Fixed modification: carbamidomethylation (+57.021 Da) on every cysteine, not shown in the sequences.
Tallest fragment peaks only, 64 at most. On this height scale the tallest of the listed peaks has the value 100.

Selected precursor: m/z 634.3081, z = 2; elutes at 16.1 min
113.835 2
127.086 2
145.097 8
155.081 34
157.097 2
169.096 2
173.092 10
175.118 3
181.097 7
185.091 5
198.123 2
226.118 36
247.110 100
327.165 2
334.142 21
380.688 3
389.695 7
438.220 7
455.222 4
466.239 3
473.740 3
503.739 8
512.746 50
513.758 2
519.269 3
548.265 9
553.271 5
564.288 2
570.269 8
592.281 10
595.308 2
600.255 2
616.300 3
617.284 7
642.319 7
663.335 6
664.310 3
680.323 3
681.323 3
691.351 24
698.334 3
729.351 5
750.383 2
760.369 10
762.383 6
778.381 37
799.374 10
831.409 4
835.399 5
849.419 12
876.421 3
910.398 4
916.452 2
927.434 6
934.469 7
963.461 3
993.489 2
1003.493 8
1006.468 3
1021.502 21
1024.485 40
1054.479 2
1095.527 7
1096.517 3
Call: ATAPQTQHVSPM
Chance of being right: 99%
Chemical formula: C53H86N16O18S
Matched intensity: 73%
Bond coverage: 8 of 11
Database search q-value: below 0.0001
Protein: Elongation factor 1-delta (EEF1D, P29692)
Observed mass: 1266.602 Da
Marked peaks:
113.835 2 ?
127.086 2 ?
145.097 8 a2
155.081 34 b2-H2O
157.097 2 SP-CO internal
169.096 2 AP internal
173.092 10 b2
175.118 3 ?
181.097 7 ?
185.091 5 SP internal
198.123 2 ?
226.118 36 b3-H2O
247.110 100 y2
327.165 2 PQT internal
334.142 21 y3
380.688 3 ?
389.695 7 ?
438.220 7 ?
455.222 4 PQTQ internal
466.239 3 TQHV internal
473.740 3 ?
503.739 8 y9-H2O++
512.746 50 y9++
513.758 2 ?
519.269 3 ?
548.265 9 y10++
553.271 5 ?
564.288 2 ?
570.269 8 y5
592.281 10 PQTQH internal
595.308 2 ?
600.255 2 ?
616.300 3 ?
617.284 7 ?
642.319 7 ?
663.335 6 ?
664.310 3 ?
680.323 3 y6-H2O
681.323 3 b7-NH3
691.351 24 PQTQHV internal
698.334 3 ?
729.351 5 ?
750.383 2 ?
760.369 10 ?
762.383 6 ?
778.381 37 ?
799.374 10 y7
831.409 4 ?
835.399 5 b8
849.419 12 ?
876.421 3 ?
910.398 4 y8-NH3
916.452 2 b9-H2O
927.434 6 y8
934.469 7 b9
963.461 3 ?
993.489 2 ?
1003.493 8 b10-H2O
1006.468 3 y9-H2O
1021.502 21 b10
1024.485 40 y9
1054.479 2 ?
1095.527 7 y10
1096.517 3 ?

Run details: The sample under study is from Homo sapiens. The sample: material: colon biopsy tissue; clinical group: severe ulcerative colitis; treatment: none (no infliximab history). Proteins were subjected to digestion with trypsin. Precursors were fragmented using HCD; instrument: Orbitrap Exploris 480.